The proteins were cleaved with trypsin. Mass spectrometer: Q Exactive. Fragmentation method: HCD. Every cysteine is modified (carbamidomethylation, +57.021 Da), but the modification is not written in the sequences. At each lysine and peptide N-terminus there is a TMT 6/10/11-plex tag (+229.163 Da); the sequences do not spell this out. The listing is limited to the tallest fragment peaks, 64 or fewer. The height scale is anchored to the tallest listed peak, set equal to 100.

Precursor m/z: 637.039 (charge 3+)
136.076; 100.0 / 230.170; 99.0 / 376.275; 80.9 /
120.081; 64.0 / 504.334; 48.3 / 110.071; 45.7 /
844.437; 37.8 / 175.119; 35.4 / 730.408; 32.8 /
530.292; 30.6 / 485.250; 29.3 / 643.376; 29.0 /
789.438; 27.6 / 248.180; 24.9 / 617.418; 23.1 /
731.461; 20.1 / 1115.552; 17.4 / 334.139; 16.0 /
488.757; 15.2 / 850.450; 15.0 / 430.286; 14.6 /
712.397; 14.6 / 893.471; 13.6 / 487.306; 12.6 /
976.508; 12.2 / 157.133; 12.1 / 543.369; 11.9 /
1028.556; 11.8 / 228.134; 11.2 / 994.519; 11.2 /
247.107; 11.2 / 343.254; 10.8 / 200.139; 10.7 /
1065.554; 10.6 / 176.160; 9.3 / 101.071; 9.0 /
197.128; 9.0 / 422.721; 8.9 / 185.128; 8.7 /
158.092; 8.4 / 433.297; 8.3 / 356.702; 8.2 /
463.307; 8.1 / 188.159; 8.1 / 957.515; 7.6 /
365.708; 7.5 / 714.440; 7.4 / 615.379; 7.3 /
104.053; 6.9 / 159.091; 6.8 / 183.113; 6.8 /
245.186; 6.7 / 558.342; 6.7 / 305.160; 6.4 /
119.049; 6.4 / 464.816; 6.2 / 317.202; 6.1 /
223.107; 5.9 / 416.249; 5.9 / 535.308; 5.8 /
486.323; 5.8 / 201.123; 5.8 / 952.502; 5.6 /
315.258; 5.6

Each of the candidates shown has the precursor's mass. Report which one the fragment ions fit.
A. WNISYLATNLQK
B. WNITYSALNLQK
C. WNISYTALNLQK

C fits best. Compare the matched b and y ions: 9 for A, 9 for B and 11 for C.

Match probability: 99%
Peak labels: 101.071 -> imm(Q); 136.076 -> imm(Y); 159.091 -> imm(W); 230.170 -> intact tag; 376.275 -> y1; 416.249 -> b1; 486.323 -> y2-18; 487.306 -> y2-17; 504.334 -> y2; 530.292 -> b2; 615.379 -> a3; 617.418 -> y3; 643.376 -> b3; 712.397 -> b4-18; 714.440 -> y4-17; 730.408 -> b4; 731.461 -> y4; 893.471 -> b5; 976.508 -> b6-18; 994.519 -> b6; 1065.554 -> b7